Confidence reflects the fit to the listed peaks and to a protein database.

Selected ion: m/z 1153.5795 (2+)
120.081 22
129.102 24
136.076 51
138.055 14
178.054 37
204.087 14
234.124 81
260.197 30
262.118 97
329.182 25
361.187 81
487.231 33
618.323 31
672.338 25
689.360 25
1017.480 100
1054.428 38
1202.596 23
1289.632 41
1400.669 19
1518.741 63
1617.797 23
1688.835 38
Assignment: NFVSGIAVTQSGKPC[+57.0215]QGWEIK
Match confidence: highly likely
Modifications: carbamidomethylation on C15 | Calculated mass: 2305.1525 Da | Precursor mass error: -3.5 ppm | Intensity explained: 84% | Cleavages seen: 9 of 20 | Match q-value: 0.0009 | Residues the ladder does not order: N1-F2, S4-I6, T9-Q10, G12-K13, P14-E19, I20-K21
Fragment assignments: immonium F = 120.081, y(1)-H2O = 129.102, a(2) = 234.124, y(2) = 260.197, b(2) = 262.118, VTQ internal = 329.182, b(3) = 361.187, b(5)-H2O = 487.231, b(6) = 618.323, b(7)-NH3 = 672.338, b(7) = 689.360, y(8) = 1017.480, y(10) = 1202.596, y(11) = 1289.632, y(12)-NH3 = 1400.669, y(13) = 1518.741, y(14) = 1617.797, y(15) = 1688.835

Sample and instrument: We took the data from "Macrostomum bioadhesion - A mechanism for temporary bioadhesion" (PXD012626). The origin of the sample is Macrostomum lignano. The sample: strain: DV1; material: adhesive footprints. Digestion of the proteins employed trypsin. Spectra were acquired by HCD fragmentation; the instrument was Q Exactive.